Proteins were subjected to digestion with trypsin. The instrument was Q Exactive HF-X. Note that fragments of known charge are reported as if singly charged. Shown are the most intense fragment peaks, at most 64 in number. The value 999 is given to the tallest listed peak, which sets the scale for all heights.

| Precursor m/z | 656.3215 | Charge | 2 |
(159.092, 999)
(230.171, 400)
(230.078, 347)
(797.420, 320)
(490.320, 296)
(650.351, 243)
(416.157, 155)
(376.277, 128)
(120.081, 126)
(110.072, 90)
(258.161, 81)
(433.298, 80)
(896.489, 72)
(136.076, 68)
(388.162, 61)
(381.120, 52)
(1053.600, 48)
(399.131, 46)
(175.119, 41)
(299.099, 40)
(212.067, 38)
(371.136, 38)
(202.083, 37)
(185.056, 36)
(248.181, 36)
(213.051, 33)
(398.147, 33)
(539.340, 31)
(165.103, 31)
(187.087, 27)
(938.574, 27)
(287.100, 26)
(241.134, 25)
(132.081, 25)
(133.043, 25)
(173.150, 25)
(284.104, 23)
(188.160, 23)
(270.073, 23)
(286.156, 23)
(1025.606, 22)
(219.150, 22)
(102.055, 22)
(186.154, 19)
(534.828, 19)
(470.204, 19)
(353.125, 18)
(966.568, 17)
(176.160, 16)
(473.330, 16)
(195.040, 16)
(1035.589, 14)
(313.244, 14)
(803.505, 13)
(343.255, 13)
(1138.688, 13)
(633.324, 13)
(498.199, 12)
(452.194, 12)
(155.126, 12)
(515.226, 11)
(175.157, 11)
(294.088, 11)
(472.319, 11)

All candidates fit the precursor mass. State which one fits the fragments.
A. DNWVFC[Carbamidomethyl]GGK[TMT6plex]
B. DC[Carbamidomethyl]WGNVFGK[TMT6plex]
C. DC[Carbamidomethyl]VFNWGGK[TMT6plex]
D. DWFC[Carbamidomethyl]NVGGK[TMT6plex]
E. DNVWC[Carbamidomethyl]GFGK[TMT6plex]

Answer: A
Matched b and y ions stand at 9 for A, 2 for B, 3 for C, 3 for D and 5 for E.

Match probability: 99%
Identified fragments: W immonium at 159.09; tag ion at 230.17; b2 at 230.08; y5 at 797.42; y3 at 490.32; y4 at 650.35; b3 at 416.16; y1 at 376.28; F immonium at 120.08; internal WV-CO at 258.16; y2 at 433.30; y6 at 896.49; a3 at 388.16; b3-NH3 at 399.13; b2-H2O at 212.07; a2 at 202.08; b2-NH3 at 213.05; b3-H2O at 398.15; C(cam) immonium at 133.04; internal WV at 286.16; y4-NH3 at 633.32; b4-NH3 at 498.20; b4 at 515.23